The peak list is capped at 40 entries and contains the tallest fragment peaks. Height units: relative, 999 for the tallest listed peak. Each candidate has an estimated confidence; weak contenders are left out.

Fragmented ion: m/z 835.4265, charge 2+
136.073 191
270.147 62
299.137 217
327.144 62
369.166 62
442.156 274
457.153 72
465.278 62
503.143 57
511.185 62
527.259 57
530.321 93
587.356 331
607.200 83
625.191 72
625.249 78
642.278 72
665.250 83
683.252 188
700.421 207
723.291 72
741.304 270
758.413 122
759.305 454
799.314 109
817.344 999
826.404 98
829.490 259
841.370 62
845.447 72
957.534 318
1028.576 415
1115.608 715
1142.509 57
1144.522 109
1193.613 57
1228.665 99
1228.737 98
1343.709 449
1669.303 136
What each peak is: 136.073 (imm. Y), 299.137 (a2+), 442.156 (b3+), 530.321 (y4+), 587.356 (y5+), 642.278 (b5+), 700.421 (y6+), 826.404 (precursor-H2O++), 829.490 (y7+), 841.370 (b7+), 957.534 (y8+), 1028.576 (y9+), 1115.608 (y10+), 1228.665 (y11+), 1343.709 (y12+)
Top hit: YYDLSAQELGELIR (99%)
Mods: none | Elemental formula: C75H116N18O25 | Calculated mass: 1668.8359 Da | Explained intensity: 52% | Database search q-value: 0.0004

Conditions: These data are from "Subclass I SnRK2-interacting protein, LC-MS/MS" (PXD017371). The sample material stems from Arabidopsis thaliana. Recorded for this sample: material: seedlings, GFP immunoprecipitate; extract: anti-GFP co-immunoprecipitation. Proteins were proteolysed with trypsin. Mass spectrometer: TripleTOF 5600.